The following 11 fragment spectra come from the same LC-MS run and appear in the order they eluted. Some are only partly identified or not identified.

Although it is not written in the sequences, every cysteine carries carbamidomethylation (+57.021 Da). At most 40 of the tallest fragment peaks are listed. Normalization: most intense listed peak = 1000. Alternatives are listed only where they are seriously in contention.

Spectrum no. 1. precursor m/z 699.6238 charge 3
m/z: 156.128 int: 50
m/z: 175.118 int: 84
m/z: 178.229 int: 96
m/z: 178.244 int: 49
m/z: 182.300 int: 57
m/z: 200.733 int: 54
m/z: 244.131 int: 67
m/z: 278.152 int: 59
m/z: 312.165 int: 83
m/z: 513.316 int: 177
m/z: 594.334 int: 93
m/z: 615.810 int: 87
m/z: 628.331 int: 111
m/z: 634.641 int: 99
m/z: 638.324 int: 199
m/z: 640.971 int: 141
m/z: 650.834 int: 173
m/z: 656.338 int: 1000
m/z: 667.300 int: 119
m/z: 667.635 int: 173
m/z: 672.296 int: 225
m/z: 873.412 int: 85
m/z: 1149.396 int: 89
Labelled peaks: -
Peptide candidates: no confident match

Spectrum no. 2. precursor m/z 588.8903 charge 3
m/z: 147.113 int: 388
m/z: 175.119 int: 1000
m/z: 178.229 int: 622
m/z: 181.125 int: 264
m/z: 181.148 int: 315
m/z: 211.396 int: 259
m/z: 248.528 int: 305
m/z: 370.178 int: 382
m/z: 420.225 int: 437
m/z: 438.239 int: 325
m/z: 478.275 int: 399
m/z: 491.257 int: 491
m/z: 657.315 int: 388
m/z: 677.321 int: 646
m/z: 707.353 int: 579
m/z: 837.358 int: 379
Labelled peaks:
  175.12 y1
  491.26 y5
  677.32 y7
  837.36 y8
Peptide candidates:
* S[+79.9663]PSSDSWTCADASTGR [possible]
* SPSSDS[+79.9663]WTCADASTGR [unlikely]
* SPS[+79.9663]SDSWTCADASTGR [unlikely]
* SPSS[+79.9663]DSWTCADASTGR [unlikely]
Localization is not certain.

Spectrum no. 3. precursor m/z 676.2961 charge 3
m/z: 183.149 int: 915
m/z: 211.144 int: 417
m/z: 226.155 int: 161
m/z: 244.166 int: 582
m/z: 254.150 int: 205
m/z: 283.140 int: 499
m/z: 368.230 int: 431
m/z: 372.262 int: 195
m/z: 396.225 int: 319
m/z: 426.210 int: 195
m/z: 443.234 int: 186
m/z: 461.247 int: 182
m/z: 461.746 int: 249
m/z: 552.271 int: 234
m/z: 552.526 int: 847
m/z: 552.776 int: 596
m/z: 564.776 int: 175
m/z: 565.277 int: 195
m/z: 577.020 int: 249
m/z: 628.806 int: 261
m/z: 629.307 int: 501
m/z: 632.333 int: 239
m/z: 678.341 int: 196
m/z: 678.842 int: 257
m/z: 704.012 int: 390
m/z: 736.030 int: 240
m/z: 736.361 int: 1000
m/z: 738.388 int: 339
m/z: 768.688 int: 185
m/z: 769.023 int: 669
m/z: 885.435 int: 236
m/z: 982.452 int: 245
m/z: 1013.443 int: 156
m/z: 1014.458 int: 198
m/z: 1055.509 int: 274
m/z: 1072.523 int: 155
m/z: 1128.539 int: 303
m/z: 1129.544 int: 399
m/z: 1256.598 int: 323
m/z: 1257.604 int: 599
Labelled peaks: -
Peptide candidates: none found

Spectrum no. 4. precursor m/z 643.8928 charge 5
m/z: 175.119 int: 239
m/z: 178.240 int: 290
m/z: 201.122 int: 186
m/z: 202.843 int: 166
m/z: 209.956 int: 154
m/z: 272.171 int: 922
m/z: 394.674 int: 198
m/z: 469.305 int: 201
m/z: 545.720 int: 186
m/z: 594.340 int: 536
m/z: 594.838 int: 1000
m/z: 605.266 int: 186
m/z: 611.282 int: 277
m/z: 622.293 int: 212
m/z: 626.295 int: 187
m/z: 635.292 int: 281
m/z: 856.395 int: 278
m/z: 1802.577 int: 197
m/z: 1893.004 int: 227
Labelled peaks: -
Peptide candidates: unidentified

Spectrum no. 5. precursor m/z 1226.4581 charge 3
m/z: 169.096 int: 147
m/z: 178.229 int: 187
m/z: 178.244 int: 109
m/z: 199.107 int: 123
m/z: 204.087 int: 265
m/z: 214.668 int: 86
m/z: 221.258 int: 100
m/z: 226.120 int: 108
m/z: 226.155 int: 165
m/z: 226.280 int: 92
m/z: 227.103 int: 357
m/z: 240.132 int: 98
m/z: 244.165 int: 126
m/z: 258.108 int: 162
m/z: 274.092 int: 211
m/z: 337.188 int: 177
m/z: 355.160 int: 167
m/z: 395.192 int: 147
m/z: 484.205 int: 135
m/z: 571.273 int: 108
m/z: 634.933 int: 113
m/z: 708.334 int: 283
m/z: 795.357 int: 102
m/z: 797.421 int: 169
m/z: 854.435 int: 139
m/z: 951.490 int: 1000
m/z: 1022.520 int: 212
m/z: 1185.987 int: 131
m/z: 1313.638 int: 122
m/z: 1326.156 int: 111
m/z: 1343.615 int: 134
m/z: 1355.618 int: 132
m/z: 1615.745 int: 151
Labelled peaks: -
Peptide candidates: unassigned

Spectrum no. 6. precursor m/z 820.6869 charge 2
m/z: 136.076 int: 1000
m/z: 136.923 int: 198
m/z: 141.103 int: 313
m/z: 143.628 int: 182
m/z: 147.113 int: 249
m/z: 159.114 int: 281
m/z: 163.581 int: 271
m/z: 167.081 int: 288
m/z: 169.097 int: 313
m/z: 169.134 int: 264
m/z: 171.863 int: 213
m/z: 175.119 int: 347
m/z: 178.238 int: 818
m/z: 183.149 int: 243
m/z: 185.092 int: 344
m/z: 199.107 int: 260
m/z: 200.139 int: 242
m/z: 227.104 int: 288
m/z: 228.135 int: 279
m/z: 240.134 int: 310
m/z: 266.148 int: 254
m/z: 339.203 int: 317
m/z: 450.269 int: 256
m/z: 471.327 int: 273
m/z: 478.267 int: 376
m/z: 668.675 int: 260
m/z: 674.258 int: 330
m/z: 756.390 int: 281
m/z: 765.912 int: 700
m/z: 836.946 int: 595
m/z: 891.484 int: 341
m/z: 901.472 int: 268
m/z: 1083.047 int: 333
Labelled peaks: -
Peptide candidates: unassigned

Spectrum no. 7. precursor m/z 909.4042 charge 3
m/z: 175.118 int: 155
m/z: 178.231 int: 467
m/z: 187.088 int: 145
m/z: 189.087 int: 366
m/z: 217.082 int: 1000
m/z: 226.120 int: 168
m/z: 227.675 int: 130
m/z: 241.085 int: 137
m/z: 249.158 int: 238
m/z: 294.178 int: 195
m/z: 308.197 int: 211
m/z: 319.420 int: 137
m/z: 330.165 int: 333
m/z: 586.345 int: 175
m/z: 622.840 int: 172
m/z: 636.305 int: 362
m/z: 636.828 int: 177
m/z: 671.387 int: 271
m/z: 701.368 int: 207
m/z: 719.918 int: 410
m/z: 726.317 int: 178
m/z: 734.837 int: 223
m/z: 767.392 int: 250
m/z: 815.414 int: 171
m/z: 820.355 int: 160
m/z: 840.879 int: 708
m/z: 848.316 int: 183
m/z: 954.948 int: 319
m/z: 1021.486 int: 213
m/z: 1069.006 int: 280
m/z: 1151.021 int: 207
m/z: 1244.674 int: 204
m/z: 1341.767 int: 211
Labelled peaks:
  175.12 y1
  586.35 y5
  701.37 y6
  636.31 y11^2
  217.08 b2
  330.17 b3
  734.84 y13-98^2
  840.88 y15-98^2
  189.09 a2
Peptide candidates:
* SELYLDLNPDQS[+79.9663]PTEQDDRTPGR [probable]
Formula: C110H173N32O47P; Order not shown by the fragments: S1-E2, Y4-S12, P13-D17, R19-G22

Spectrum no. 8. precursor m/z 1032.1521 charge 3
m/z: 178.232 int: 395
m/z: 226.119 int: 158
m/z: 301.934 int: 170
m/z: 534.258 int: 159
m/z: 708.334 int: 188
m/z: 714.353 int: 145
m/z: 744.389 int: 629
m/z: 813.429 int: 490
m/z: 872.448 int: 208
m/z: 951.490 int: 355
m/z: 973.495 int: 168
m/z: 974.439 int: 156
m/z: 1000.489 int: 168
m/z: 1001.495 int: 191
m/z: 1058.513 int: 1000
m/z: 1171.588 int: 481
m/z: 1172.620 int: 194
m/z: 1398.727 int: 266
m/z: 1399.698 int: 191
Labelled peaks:
  534.26 y4
  744.39 y6
  872.45 y7
  1001.50 y8
  1058.51 y9
  1171.59 y10
  1398.73 y13
  714.35 b6
  813.43 b7
  1000.49 y20-98^2
  226.12 internal QP
Peptide candidates:
* KPSLCQVPSTS[+79.9663]STDGAGGLLGEQPLTEER [unlikely]
* KPSLCQVPSTSS[+79.9663]TDGAGGLLGEQPLTEER [unlikely]
* KPSLCQVPS[+79.9663]TSSTDGAGGLLGEQPLTEER [unlikely]
* KPSLCQVPST[+79.9663]SSTDGAGGLLGEQPLTEER [unlikely]
Localization is not certain.

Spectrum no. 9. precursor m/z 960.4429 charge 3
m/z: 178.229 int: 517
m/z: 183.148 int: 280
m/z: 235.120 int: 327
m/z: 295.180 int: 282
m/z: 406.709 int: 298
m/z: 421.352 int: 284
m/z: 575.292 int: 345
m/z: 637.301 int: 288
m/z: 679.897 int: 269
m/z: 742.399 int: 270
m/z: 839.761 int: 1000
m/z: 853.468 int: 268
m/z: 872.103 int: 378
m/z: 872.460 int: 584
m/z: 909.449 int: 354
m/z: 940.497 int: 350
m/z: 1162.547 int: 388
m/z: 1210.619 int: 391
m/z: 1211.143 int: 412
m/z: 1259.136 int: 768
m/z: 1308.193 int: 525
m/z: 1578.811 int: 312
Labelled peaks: -
Peptide candidates: unknown

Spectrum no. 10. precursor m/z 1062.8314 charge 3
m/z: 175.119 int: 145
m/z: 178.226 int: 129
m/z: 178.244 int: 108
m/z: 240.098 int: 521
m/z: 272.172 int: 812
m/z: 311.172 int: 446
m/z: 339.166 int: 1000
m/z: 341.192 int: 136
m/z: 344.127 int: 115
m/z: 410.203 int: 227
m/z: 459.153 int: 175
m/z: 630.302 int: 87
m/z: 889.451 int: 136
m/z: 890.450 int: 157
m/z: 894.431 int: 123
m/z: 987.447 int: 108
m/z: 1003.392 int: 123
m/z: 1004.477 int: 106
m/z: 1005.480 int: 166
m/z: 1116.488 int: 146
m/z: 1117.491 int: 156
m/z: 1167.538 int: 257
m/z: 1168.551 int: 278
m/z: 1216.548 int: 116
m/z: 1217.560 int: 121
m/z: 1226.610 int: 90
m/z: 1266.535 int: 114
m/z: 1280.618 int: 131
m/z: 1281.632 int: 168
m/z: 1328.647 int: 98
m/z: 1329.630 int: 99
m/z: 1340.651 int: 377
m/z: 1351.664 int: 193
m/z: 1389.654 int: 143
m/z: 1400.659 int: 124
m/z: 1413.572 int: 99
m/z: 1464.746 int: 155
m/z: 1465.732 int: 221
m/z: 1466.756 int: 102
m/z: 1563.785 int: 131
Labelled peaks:
  175.12 y1
  272.17 y2
  240.10 b2
  339.17 b3
  410.20 b4
  341.19 y3-98
  889.45 y7-98
  1004.48 y8-98
  1167.54 y9-98
  1280.62 y10-98
  1351.66 y11-98
  1464.75 y12-98
  1266.54 b12-17
  311.17 a3
  344.13 internal PMD
  459.15 internal PMDD
  1168.55 y9-98 isotope
  1281.63 y10-98 isotope
Peptide candidates:
* [-17.0265]-QQVAPMDDETGKELVLALYDYQEKS[+79.9663]PR [confident]
Formula: C136H213N34O50PS; Order not shown by the fragments: Q1-Q2, P5-S25

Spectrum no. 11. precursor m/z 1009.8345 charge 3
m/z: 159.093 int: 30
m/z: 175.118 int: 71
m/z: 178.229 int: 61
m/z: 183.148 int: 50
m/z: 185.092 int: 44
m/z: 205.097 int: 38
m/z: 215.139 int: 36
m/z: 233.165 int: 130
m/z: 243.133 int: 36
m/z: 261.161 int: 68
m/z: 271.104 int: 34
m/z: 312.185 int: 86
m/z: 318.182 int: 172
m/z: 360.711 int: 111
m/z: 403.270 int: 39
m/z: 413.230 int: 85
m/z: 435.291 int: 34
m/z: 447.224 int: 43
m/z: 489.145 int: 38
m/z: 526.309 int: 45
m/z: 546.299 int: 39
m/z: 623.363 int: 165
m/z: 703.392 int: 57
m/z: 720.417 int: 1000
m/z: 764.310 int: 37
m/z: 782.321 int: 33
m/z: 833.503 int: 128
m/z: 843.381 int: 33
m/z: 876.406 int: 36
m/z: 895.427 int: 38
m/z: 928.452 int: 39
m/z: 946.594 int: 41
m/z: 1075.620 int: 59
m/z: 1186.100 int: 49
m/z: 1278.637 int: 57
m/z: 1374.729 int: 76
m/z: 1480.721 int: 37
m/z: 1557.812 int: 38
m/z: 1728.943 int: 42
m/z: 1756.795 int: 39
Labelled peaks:
  175.12 y1
  413.23 y3
  526.31 y4
  623.36 y5
  312.19 y5^2
  720.42 y6
  360.71 y6^2
  833.50 y7
  946.59 y8
  1075.62 y9
  1374.73 y12
  261.16 b2
  318.18 b3
  703.39 y6-17
  876.41 y16-17^2
  233.17 a2
  185.09 internal PS
  205.10 internal FG
  215.14 internal LT
  243.13 internal LE
  447.22 internal FGLE
Peptide candidates:
* LFGLEGPGSASSVGGGLS[+79.9663]PSDELLPPLTHR [likely]
* LFGLEGPGSASS[+79.9663]VGGGLSPSDELLPPLTHR [unlikely]
* LFGLEGPGS[+79.9663]ASSVGGGLSPSDELLPPLTHR [unlikely]
* LFGLEGPGSAS[+79.9663]SVGGGLSPSDELLPPLTHR [unlikely]
Localization is not certain.

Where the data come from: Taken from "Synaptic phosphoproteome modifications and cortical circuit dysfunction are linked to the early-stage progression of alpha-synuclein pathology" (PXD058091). The material is from Mus musculus. Sample conditions: strain: C57; material: sensorimotor cortex homogenate; treatment: alpha-synuclein preformed fibrils; time: 3 months post-injection; extract: phosphopeptide enrichment (PolyMAC). Digested with trypsin. Instrument: Orbitrap Fusion Lumos; fragmentation: HCD.